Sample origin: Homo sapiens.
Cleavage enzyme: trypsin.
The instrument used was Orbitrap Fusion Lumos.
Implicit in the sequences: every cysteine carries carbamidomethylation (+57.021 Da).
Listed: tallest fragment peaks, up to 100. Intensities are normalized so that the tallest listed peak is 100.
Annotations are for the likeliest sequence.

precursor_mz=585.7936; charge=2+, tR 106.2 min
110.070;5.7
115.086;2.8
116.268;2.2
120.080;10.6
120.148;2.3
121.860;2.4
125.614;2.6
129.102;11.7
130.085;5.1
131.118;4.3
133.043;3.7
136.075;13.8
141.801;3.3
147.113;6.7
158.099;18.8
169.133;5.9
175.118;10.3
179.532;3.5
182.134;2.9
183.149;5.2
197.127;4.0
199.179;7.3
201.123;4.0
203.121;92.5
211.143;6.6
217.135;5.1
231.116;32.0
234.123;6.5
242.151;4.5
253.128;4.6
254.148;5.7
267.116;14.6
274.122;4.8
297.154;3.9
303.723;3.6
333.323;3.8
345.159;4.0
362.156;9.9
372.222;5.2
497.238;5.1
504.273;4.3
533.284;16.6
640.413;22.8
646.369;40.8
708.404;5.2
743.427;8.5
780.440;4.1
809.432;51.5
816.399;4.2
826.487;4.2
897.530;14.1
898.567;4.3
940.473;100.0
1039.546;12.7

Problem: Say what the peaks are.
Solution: 136.08 imm Y, 175.12 y1+, 203.12 a2+, 231.12 b2+, 362.16 b3+, 533.28 y4+, 646.37 y5+, 809.43 y6+, 940.47 y7+, 1039.55 y8+

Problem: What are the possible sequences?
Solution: MVMYLNMLR
Confidence: high, 99%

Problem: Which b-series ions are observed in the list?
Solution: b2 and b3.

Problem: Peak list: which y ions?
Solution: y1, y4, y5, y6, y7 and y8.

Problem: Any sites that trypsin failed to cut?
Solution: Count: 0.